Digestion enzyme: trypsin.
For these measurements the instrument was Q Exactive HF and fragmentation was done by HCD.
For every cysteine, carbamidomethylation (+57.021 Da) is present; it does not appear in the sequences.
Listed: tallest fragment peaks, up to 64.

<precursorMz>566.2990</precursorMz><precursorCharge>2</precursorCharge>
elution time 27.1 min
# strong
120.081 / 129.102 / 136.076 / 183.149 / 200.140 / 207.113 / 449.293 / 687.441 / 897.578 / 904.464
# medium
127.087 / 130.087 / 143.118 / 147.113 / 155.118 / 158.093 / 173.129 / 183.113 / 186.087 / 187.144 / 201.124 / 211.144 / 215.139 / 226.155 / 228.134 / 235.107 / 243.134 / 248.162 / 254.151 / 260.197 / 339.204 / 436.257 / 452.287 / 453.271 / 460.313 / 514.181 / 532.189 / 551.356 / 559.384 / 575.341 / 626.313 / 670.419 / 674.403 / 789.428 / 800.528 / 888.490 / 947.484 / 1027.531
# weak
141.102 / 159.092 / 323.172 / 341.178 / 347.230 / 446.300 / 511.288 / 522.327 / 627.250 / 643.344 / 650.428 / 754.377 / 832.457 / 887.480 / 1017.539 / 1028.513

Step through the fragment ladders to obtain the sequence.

From precursor m/z 566.2990 and charge 2+, the neutral mass comes to 1130.583 Da.

Reading the y ions from the C-terminus, with water plus a proton (19.018) as the start:
y1 147.113: +128.095 = K
y2 260.197: +113.084 = L/I
y4 460.313: +200.116 = a gap that could be L/I + S, or T + V
y5 575.341: +115.028 = D
y6 674.403: +99.062 = V
y7 789.428: +115.025 = D
y8 904.464: +115.036 = D
y9 1017.539: +113.075 = L/I
The gap from the last y ion to the whole peptide (MH+) is 114.05, which corresponds to N

What the steps support is NLDDVD[gap 200.116]LK; they leave the rest open. L is written for L/I.

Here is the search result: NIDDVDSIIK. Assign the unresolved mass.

200.116: SI, 200.116 by calculation
The peptide's calculated mass is 1130.582 Da.

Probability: 0.99
What each peak is:
  147.113 y1 +K
  260.197 y2 +I
  460.313 y4 +SI
  575.341 y5 +D
  674.403 y6 +V
  789.428 y7 +D
  904.464 y8 +D
  1017.539 y9 +I
  228.134 b2 +NI
  129.102 y1-H2O
  130.087 y1-NH3
  200.140 a2